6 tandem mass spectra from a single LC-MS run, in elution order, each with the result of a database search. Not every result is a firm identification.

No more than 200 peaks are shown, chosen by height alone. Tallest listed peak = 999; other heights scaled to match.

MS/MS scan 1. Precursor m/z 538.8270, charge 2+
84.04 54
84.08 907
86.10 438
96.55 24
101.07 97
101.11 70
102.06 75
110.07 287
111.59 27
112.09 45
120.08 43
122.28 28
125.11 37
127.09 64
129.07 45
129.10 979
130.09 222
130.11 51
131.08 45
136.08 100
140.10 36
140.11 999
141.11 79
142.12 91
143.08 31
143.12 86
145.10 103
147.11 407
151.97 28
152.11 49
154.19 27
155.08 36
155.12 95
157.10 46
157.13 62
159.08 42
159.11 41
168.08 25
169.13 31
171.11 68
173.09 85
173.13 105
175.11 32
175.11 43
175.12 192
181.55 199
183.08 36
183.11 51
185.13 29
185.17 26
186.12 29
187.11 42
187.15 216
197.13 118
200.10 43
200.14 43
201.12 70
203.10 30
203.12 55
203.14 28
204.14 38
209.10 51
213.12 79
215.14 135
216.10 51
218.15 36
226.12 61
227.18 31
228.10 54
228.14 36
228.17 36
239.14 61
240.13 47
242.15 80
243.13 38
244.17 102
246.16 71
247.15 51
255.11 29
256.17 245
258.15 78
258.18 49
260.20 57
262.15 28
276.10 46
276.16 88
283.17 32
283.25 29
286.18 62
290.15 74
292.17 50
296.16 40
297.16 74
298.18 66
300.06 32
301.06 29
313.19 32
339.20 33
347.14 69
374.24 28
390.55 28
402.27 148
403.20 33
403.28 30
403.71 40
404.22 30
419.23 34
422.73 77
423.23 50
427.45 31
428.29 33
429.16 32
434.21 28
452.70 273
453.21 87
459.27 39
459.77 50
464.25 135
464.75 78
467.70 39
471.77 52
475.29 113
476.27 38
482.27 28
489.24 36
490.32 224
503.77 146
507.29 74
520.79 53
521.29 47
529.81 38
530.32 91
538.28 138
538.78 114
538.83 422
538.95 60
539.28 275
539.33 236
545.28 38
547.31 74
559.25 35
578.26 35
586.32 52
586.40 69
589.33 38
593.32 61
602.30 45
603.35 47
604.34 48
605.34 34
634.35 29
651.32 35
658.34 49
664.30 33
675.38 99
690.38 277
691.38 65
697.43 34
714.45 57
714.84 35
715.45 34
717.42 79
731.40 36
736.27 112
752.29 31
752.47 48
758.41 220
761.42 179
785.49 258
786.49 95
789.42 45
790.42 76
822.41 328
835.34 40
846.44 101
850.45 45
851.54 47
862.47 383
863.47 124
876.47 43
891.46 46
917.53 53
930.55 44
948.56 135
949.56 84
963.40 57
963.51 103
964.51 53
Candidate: KYAQAIK[+56.0262]AK (fair, 75%)
Precursor neutral mass: 1075.639 Da
Fragment ions: 84.04 = Q-NH3 immonium | 84.08 = K-NH3 immonium | 86.10 = L/I immonium | 101.07 = Q immonium | 101.11 = a1 | 129.10 = y1-H2O | 130.09 = y1-NH3 | 130.11 = y1-H2O isotope | 136.08 = Y immonium | 147.11 = y1 | 200.14 = y2-H2O | 201.12 = y2-NH3 | 218.15 = y2 | 258.18 = y4^2+ | 292.17 = b2 | 402.27 = y3 | 403.28 = y3 isotope | 530.32 = precursor-NH3^2+ | 538.83 = precursor^2+ | 539.33 = precursor^2+ isotope | 545.28 = b5-NH3 | 586.40 = y5 | 697.43 = y6-NH3 | 714.45 = y6 | 715.45 = y6 isotope | 785.49 = y7 | 786.49 = y7 isotope | 930.55 = b8 | 948.56 = y8 | 949.56 = y8 isotope

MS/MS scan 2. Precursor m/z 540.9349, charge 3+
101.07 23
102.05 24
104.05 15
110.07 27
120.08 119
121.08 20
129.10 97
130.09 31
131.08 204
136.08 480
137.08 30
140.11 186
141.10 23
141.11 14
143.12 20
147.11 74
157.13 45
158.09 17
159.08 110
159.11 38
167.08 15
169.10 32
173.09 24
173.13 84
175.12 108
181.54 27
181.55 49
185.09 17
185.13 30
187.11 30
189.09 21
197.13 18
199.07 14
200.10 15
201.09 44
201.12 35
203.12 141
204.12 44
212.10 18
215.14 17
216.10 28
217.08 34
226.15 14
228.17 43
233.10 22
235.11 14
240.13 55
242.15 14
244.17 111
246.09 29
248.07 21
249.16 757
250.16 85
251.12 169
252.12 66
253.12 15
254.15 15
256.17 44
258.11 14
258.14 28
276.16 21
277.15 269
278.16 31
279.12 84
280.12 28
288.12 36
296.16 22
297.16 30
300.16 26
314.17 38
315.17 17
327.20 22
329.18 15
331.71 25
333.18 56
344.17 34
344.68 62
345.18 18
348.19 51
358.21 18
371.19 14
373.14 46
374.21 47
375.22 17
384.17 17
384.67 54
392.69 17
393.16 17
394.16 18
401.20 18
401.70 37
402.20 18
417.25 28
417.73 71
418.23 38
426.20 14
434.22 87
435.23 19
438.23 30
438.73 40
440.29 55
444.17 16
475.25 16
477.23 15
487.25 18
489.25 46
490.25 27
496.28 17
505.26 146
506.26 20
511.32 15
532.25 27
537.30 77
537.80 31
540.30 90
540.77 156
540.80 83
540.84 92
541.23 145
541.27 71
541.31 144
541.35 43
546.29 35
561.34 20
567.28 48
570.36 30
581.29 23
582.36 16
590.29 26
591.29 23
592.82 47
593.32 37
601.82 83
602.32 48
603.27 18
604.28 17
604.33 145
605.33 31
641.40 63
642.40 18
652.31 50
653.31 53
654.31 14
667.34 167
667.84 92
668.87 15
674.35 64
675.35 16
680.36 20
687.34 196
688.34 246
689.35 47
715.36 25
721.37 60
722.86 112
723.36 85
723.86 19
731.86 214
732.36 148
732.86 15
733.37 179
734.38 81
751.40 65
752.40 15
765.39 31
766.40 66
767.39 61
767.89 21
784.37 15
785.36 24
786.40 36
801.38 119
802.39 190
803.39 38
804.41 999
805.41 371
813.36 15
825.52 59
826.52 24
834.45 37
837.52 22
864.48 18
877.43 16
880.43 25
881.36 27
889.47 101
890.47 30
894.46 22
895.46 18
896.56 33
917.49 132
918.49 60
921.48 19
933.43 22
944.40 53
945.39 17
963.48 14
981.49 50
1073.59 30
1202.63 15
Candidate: SAEMEK[+56.0262]SKQELER (good, 85%)
Modified residues: propionylation on K6 | Error: +0.2 ppm | Source protein: Tripartite motif-containing protein 16 (TRIM16, O95361) | Protein's organism: Homo sapiens | Precursor neutral mass: 1619.783 Da | Stretches of unproven order: S7-K8, L11-E12
Fragment ions: 101.07 = Q immonium | 102.05 = E immonium | 104.05 = M immonium | 131.08 = a2 | 158.09 = y1-NH3 | 159.08 = b2 | 175.12 = y1 | 288.12 = b3 | 417.25 = y3 | 537.30 = y8^2+ | 537.80 = y8^2+ isotope | 546.29 = y4 | 592.82 = y9-H2O^2+ | 593.32 = y9-H2O^2+ isotope | 601.82 = y9^2+ | 602.32 = y9^2+ isotope | 667.34 = y10^2+ | 667.84 = y10^2+ isotope | 674.35 = y5 | 675.35 = y5 isotope | 722.86 = y11-H2O^2+ | 723.36 = y11-H2O^2+ isotope | 723.86 = y11-H2O^2+ 2nd isotope | 731.86 = y11^2+ | 732.36 = y11^2+ isotope | 732.86 = y11^2+ 2nd isotope | 767.39 = y12^2+ | 767.89 = y12^2+ isotope | 889.47 = y7 | 890.47 = y7 isotope | 1073.59 = y8 | 1202.63 = y9

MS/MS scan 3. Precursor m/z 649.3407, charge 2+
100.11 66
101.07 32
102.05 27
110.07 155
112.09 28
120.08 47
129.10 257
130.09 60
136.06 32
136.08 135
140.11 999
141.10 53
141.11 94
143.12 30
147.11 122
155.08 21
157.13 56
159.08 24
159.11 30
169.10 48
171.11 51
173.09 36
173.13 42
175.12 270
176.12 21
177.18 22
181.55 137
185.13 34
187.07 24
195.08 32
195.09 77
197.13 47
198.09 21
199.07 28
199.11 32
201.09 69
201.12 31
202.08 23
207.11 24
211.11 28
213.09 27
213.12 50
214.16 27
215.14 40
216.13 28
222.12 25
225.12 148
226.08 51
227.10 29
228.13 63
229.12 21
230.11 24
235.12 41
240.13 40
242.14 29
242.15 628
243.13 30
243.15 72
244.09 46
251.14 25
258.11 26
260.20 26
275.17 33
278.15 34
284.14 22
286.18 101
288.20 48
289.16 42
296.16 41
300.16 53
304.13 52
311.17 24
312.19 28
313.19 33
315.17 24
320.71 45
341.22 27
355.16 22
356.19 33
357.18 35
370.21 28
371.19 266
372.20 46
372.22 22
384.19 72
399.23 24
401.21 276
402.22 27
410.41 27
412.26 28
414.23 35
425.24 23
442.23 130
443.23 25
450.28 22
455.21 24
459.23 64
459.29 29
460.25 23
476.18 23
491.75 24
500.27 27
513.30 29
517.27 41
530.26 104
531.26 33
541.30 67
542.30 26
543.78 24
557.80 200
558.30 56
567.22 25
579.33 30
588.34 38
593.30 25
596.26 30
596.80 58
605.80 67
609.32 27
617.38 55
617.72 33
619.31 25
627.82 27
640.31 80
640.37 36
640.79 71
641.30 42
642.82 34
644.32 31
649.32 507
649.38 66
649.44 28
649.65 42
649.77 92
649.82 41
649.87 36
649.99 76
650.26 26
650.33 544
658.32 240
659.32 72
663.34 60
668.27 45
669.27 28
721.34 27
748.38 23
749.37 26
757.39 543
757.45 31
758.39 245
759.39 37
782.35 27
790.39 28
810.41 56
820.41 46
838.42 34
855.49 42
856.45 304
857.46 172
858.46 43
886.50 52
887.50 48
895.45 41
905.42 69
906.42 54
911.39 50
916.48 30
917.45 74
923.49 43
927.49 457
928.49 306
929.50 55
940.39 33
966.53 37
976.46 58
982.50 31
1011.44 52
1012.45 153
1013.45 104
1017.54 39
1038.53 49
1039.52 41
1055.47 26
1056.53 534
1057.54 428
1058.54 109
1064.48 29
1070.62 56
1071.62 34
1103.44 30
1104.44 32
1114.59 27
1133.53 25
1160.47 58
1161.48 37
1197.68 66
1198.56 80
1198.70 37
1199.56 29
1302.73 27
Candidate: GK[+56.0262]EAVVQEPER (good, 90%)
Modified residues: propionylation on K2 | Error: -0.4 ppm | Source protein: Probable ATP-dependent RNA helicase DDX27 (DDX27, Q96GQ7) | Protein's organism: Homo sapiens | Precursor neutral mass: 1296.667 Da | Stretches of unproven order: G1-K2, P9-E10
Fragment ions: 101.07 = Q immonium | 102.05 = E immonium | 112.09 = R-NH3 immonium | 143.12 = internal-AV-CO | 171.11 = internal-AV | 173.09 = internal-EA-CO | 175.12 = y1 | 176.12 = y1 isotope | 199.11 = internal-EP-CO | 201.09 = internal-EA | 214.16 = a2 | 225.12 = b2-NH3 | 227.10 = internal-EP | 228.13 = internal-VQ | 230.11 = internal-QE-CO | 242.15 = b2 | 243.15 = b2 isotope | 258.11 = internal-QE | 300.16 = internal-EAV | 355.16 = internal-QEP | 357.18 = internal-VQE | 371.19 = b3 | 372.20 = b3 isotope | 384.19 = y3-NH3 | 399.23 = internal-EAVV | 401.21 = y3 | 402.22 = y3 isotope | 414.23 = a4 | 442.23 = b4 | 443.23 = b4 isotope | 513.30 = a5 | 530.26 = y4 | 531.26 = y4 isotope | 541.30 = b5 | 542.30 = b5 isotope | 640.31 = y5-H2O | 640.37 = b6 | 658.32 = y5 | 659.32 = y5 isotope | 757.39 = y6 | 758.39 = y6 isotope | 759.39 = y6 2nd isotope | 856.45 = y7 | 857.46 = y7 isotope | 858.46 = y7 2nd isotope | 927.49 = y8 | 928.49 = y8 isotope | 929.50 = y8 2nd isotope | 1038.53 = y9-H2O | 1039.52 = y9-H2O isotope | 1056.53 = y9 | 1057.54 = y9 isotope | 1058.54 = y9 2nd isotope

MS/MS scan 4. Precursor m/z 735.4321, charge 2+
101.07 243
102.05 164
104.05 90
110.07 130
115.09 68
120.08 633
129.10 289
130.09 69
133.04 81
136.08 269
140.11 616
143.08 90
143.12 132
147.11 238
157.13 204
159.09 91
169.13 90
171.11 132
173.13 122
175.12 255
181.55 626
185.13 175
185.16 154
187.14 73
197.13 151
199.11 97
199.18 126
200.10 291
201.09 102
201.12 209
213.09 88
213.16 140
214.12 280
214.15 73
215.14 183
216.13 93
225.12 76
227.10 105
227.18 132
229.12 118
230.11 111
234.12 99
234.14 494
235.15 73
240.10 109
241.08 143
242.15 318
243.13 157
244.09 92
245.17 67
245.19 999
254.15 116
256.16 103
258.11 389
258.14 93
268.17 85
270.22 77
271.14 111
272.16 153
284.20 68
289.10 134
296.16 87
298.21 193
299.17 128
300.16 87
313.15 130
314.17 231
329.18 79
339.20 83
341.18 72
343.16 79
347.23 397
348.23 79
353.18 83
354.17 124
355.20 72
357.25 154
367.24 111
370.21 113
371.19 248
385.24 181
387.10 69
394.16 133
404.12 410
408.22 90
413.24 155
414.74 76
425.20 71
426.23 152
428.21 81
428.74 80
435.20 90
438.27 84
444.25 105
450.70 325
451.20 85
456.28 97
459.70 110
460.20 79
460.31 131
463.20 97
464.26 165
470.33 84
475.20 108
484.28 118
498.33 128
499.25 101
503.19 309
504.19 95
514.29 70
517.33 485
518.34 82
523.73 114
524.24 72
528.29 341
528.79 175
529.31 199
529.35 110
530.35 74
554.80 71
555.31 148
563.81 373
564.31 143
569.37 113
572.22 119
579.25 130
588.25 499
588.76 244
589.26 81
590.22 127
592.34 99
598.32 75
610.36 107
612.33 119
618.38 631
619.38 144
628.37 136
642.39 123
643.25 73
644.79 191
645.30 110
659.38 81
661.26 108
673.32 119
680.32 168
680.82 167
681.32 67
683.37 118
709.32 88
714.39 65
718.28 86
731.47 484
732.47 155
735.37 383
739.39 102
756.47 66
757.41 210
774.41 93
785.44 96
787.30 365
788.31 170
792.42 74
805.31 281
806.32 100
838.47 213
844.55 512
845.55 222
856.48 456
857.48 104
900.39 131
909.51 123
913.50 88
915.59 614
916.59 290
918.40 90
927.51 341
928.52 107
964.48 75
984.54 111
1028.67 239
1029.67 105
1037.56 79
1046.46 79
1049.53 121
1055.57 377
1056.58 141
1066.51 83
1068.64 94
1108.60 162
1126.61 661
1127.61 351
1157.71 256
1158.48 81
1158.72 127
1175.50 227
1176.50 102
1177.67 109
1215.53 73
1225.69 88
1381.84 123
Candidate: AASTIK[+56.0262]EVAQAVLL (good, 90%)
Modified residues: propionylation on K6 | Error: -0.3 ppm | Source protein: Serine palmitoyltransferase 1 (SPTLC1, O15269) | Protein's organism: Homo sapiens | Precursor neutral mass: 1468.850 Da | Stretches of unproven order: T4-I5
Fragment ions: 101.07 = Q immonium | 102.05 = E immonium | 115.09 = a2 | 143.08 = b2 | 227.18 = y2-H2O | 230.11 = b3 | 245.19 = y2 | 271.14 = internal-AQA | 284.20 = internal-AVL | 299.17 = internal-VAQ | 300.16 = internal-EVA | 313.15 = b4-H2O | 370.21 = internal-VAQA | 413.24 = internal-K[+56.0262]EV | 426.23 = b5-H2O | 428.21 = internal-EVAQ | 428.74 = b8^2+ | 444.25 = b5 | 464.26 = b9^2+ | 484.28 = internal-K[+56.0262]EVA | 528.29 = b10^2+ | 528.79 = b10^2+ isotope | 554.80 = b11-H2O^2+ | 563.81 = b11^2+ | 564.31 = b11^2+ isotope | 610.36 = b6-H2O | 628.37 = b6 | 739.39 = b7-H2O | 757.41 = b7 | 838.47 = b8-H2O | 856.48 = b8 | 857.48 = b8 isotope | 909.51 = b9-H2O | 927.51 = b9 | 928.52 = b9 isotope | 1037.56 = b10-H2O | 1055.57 = b10 | 1056.58 = b10 isotope | 1108.60 = b11-H2O | 1126.61 = b11 | 1127.61 = b11 isotope | 1225.69 = b12

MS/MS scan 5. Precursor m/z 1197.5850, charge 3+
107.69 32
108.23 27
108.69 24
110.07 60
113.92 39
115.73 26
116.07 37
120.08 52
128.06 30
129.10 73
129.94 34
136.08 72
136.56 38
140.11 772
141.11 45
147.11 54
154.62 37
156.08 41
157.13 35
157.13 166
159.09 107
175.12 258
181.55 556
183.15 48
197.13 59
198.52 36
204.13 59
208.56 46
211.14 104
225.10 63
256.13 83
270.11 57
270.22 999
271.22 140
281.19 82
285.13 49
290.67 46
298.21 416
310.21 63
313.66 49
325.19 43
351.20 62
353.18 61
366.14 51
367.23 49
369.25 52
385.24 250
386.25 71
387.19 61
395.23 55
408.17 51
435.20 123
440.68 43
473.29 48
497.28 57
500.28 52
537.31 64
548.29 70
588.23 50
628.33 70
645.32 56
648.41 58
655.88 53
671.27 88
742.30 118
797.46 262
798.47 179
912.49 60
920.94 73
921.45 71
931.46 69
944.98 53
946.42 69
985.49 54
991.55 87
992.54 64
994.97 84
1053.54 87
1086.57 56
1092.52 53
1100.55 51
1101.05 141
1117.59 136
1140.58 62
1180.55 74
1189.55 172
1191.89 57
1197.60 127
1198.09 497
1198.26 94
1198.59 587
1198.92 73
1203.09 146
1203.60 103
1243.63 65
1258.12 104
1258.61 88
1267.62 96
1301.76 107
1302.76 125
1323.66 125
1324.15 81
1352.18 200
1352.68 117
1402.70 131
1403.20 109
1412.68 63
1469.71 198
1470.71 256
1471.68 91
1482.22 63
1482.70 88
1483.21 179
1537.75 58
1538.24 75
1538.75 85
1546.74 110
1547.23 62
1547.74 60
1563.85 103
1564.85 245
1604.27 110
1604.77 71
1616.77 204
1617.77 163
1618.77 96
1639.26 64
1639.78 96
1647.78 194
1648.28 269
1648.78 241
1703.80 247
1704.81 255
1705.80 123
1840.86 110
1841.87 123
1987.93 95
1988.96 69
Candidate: K[+56.0262]LSDQC[+57.0215]TGLQGFLVFHSFGGGTGSGFTSLLMER (good, 90%)
Modified residues: propionylation on K1 and carbamidomethylation on C6 | Error: -0.1 ppm | Source protein: Tubulin alpha-4A chain (TUBA4A, P68366) | Protein's organism: Homo sapiens | Precursor neutral mass: 3589.733 Da | Stretches of unproven order: K1-L2, C6-G8, L9-F12, L13-V14, G20-G23, G25-L29, M31-E32
Fragment ions: 110.07 = H immonium | 120.08 = F immonium | 157.13 = a1 | 175.12 = y1 | 270.22 = a2 | 271.22 = a2 isotope | 281.19 = b2-NH3 | 298.21 = b2 | 367.23 = b3-H2O | 385.24 = b3 | 386.25 = b3 isotope | 435.20 = y3 | 500.28 = b4 | 548.29 = y4 | 628.33 = b5 | 920.94 = y18^2+ | 921.45 = y18^2+ isotope | 946.42 = b8 | 1053.54 = y9 | 1100.55 = y21^2+ | 1140.58 = y10 | 1180.55 = y11-NH3 | 1191.89 = precursor-NH3^3+ | 1258.12 = y24-NH3^2+ | 1258.61 = y24-NH3^2+ isotope | 1412.68 = y14 | 1469.71 = y15 | 1470.71 = y15 isotope | 1482.22 = y28^2+ | 1537.75 = y29-NH3^2+ | 1538.24 = y29-NH3^2+ isotope | 1538.75 = y29-NH3^2+ 2nd isotope | 1616.77 = y16 | 1617.77 = y16 isotope | 1618.77 = y16 2nd isotope | 1703.80 = y17 | 1704.81 = y17 isotope | 1705.80 = y17 2nd isotope | 1840.86 = y18 | 1841.87 = y18 isotope | 1987.93 = y19

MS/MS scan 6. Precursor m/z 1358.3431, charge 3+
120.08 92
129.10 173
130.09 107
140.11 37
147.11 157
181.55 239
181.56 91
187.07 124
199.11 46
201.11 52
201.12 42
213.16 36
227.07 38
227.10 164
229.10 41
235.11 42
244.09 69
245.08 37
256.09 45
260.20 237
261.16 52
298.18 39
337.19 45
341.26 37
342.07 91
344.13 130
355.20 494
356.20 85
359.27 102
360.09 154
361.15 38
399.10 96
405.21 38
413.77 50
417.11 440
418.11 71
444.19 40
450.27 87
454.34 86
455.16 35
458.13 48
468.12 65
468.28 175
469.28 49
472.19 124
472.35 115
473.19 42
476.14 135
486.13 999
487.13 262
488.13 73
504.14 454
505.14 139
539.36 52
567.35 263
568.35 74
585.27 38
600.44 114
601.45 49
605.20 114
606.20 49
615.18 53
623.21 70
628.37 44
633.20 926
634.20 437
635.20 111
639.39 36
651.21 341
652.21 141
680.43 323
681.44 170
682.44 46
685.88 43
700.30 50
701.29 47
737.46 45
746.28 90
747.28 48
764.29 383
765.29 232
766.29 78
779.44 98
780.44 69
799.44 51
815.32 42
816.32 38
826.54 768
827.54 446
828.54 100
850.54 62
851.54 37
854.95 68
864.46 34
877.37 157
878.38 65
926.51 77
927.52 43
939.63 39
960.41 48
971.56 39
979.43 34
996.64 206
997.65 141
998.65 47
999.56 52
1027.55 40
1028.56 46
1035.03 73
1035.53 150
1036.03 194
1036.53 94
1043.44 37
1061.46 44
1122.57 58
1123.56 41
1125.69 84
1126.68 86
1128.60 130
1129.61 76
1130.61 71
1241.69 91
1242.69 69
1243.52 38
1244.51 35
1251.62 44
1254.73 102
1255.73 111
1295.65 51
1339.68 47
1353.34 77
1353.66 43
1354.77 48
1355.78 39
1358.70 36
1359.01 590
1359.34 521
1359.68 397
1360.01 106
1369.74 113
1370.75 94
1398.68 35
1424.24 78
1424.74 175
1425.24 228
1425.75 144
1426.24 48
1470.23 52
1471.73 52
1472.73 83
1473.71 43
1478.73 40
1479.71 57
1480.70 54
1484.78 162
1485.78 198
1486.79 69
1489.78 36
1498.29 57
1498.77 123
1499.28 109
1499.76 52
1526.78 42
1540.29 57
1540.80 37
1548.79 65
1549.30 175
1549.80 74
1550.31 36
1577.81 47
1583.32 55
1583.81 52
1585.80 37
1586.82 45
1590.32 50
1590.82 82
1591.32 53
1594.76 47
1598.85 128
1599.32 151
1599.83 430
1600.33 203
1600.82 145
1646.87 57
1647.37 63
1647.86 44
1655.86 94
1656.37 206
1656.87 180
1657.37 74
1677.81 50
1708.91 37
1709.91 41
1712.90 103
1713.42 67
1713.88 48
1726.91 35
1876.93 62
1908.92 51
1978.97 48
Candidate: C[+39.9949]SEGSFLLTTFPRPVTVEPMDQLDDEEGLPEKLVIK (fair, 70%)
Precursor neutral mass: 4072.007 Da
Fragment ions: 120.08 = F immonium | 129.10 = y1-H2O | 130.09 = y1-NH3 | 147.11 = y1 | 187.07 = internal-EG | 199.11 = internal-EP-CO | 201.11 = internal-PM-CO | 201.12 = internal-VT | 213.16 = internal-LV | 227.07 = internal-DE-H2O | 227.10 = internal-EP | 229.10 = internal-PM | 235.11 = internal-SF | 244.09 = internal-DQ | 245.08 = internal-DE | 260.20 = y2 | 261.16 = internal-FL | 298.18 = internal-PVT | 337.19 = internal-PEK-H2O | 341.26 = y3-H2O | 342.07 = b3-H2O | 344.13 = internal-PMD | 355.20 = internal-PEK | 356.20 = internal-PEK isotope | 359.27 = y3 | 360.09 = b3 | 399.10 = b4-H2O | 405.21 = internal-GSFL | 413.77 = y7^2+ | 417.11 = b4 | 418.11 = b4 isotope | 454.34 = y4-H2O | 468.28 = internal-LPEK | 469.28 = internal-LPEK isotope | 472.19 = internal-PMDQ | 472.35 = y4 | 473.19 = internal-LDDE | 476.14 = a5 | 486.13 = b5-H2O | 487.13 = b5-H2O isotope | 504.14 = b5 | 505.14 = b5 isotope | 567.35 = internal-PEKLV | 568.35 = internal-PEKLV isotope | 585.27 = internal-PMDQL | 600.44 = y5 | 601.45 = y5 isotope | 623.21 = a6 | 633.20 = b6-H2O | 634.20 = b6-H2O isotope | 635.20 = b6-H2O 2nd isotope | 651.21 = b6 | 652.21 = b6 isotope | 680.43 = internal-PEKLVI | 681.44 = internal-PEKLVI isotope | 682.44 = internal-PEKLVI 2nd isotope | 700.30 = internal-PMDQLD | 746.28 = b7-H2O | 747.28 = b7-H2O isotope | 764.29 = b7 | 765.29 = b7 isotope | 766.29 = b7 2nd isotope | 799.44 = y14^2+ | 826.54 = y7 | 827.54 = y7 isotope | 828.54 = y7 2nd isotope | 854.95 = y15-NH3^2+ | 877.37 = b8 | 878.38 = b8 isotope | 939.63 = y8 | 960.41 = b9-H2O | 996.64 = y9 | 997.65 = y9 isotope | 998.65 = y9 2nd isotope | 1035.03 = y18^2+ | 1035.53 = y18^2+ isotope | 1036.03 = y18^2+ 2nd isotope | 1036.53 = y18^2+ 3rd isotope | 1061.46 = b10-H2O | 1125.69 = y10 | 1126.68 = y10 isotope | 1254.73 = y11 | 1255.73 = y11 isotope | 1369.74 = y12 | 1370.75 = y12 isotope | 1424.24 = y25^2+ | 1424.74 = y25^2+ isotope | 1425.24 = y25^2+ 2nd isotope | 1425.75 = y25^2+ 3rd isotope | 1484.78 = y13 | 1485.78 = y13 isotope | 1486.79 = y13 2nd isotope | 1590.32 = y28-NH3^2+ | 1590.82 = y28-NH3^2+ isotope | 1591.32 = y28-NH3^2+ 2nd isotope | 1708.91 = y15-NH3 | 1709.91 = y15-NH3 isotope

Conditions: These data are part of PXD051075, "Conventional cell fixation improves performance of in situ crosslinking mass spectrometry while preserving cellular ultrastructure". The study covers Escherichia coli and Homo sapiens. Sample details: strain: A549; material: cells; treatment: 4% formaldehyde fixation; dose: 1 mM labeling reagent; time: 30 min labeling; medium: Ham's F-12K with 10% FBS. Digestion: trypsin. How were the spectra acquired? On Orbitrap Eclipse, using HCD.